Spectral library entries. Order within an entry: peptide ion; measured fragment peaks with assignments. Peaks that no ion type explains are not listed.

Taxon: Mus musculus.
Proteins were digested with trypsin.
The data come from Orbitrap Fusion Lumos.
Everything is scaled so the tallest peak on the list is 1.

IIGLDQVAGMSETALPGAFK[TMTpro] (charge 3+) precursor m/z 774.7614
(120.080, 0.145) = immonium F
(199.180, 0.165) = a2
(226.118, 0.223) = int PGA
(227.175, 0.075) = b2
(228.134, 0.038) = int VAG
(268.165, 0.033) = int LPG
(284.196, 0.091) = b3
(286.139, 0.036) = int GLD
(300.119, 0.155) = int SET-H2O
(305.214, 0.166) = whole tag
(318.129, 0.024) = int SET
(343.161, 0.050) = int DQV
(373.187, 0.028) = int PGAF
(399.223, 0.046) = int IGLD
(414.198, 0.060) = int GLDQ
(451.319, 0.586) = y1
(468.797, 0.031) = y6 2+
(512.307, 0.023) = b5
(598.387, 0.382) = y2
(640.366, 0.038) = b6
(669.424, 0.177) = y3
(711.439, 0.025) = a7
(726.446, 0.417) = y4
(739.434, 0.090) = b7
(810.470, 0.064) = b8
(823.498, 1.000) = y5
(867.491, 0.124) = b9
(998.530, 0.065) = b10
(1067.554, 0.038) = b11-H2O
Estimated probability: 99%

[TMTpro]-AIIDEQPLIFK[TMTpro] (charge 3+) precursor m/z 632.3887
(120.080, 0.178) = immonium F
(183.149, 0.363) = int PL-CO
(201.123, 0.033) = int ID-CO
(211.144, 0.277) = int PL
(217.082, 0.054) = int DE-CO
(229.118, 0.094) = int ID
(240.097, 0.081) = int EQ-H2O
(245.076, 0.206) = int DE
(258.108, 0.030) = int EQ
(305.214, 0.279) = whole tag
(348.256, 0.052) = a1
(373.135, 0.026) = int DEQ
(376.251, 0.330) = b1
(451.319, 0.803) = y1
(461.340, 0.050) = a2
(489.335, 0.714) = b2
(598.387, 1.000) = y2
(602.419, 0.534) = b3
(711.471, 0.458) = y3
(717.445, 0.827) = b4
(751.444, 0.045) = y10-H2O 2+
(818.491, 0.050) = a5
(824.554, 0.084) = y4
(846.487, 0.367) = b5
(921.606, 0.184) = y5
(946.549, 0.129) = a6
(956.534, 0.026) = b6-H2O
(974.545, 0.589) = b6
(1071.599, 0.059) = b7
Estimated probability: 99%

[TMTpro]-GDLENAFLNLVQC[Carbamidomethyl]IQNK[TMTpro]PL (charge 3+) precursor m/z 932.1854
(120.080, 0.231) = immonium F
(158.092, 0.013) = int NA-CO
(185.164, 0.011) = int LV-CO
(186.087, 0.013) = int NA
(200.139, 0.043) = int LN-CO
(213.159, 0.012) = int LV
(219.113, 0.015) = int AF
(226.082, 0.033) = int EN-H2O
(228.134, 0.097) = int LN
(229.154, 0.096) = y2
(242.149, 0.014) = int IQ
(244.092, 0.039) = int EN
(289.096, 0.031) = int QC[Carbamidomethyl]
(305.214, 0.200) = whole tag
(327.202, 0.021) = int NLV
(333.155, 0.013) = int NAF
(341.217, 0.024) = int LNL
(362.235, 0.014) = b1
(375.201, 0.025) = int FLN
(388.164, 0.011) = int VQC[Carbamidomethyl]
(402.180, 0.028) = int QC[Carbamidomethyl]I
(477.262, 0.166) = b2
(530.360, 0.019) = int K[TMTpro]P
(547.351, 0.073) = int NK[TMTpro]
(590.345, 0.187) = b3
(661.456, 0.061) = y3
(675.410, 0.052) = int QNK[TMTpro]
(691.392, 0.017) = a4
(719.388, 0.396) = b4
(775.497, 0.045) = y4
(788.493, 0.028) = int IQNK[TMTpro]
(805.436, 0.017) = a5
(815.424, 0.012) = b5-H2O
(833.430, 0.556) = b5
(876.471, 0.067) = a6
(886.455, 0.059) = b6-H2O
(886.528, 0.021) = y5-NH3
(903.556, 0.026) = y5
(904.467, 1.000) = b6
(1016.641, 0.015) = y6
(1023.539, 0.057) = a7
(1034.509, 0.017) = b7-NH3
(1051.535, 0.367) = b7
(1164.617, 0.086) = b8
(1176.663, 0.028) = y7
(1261.634, 0.016) = b9-NH3
(1278.661, 0.123) = b9
(1391.746, 0.204) = b10
Estimated probability: 99%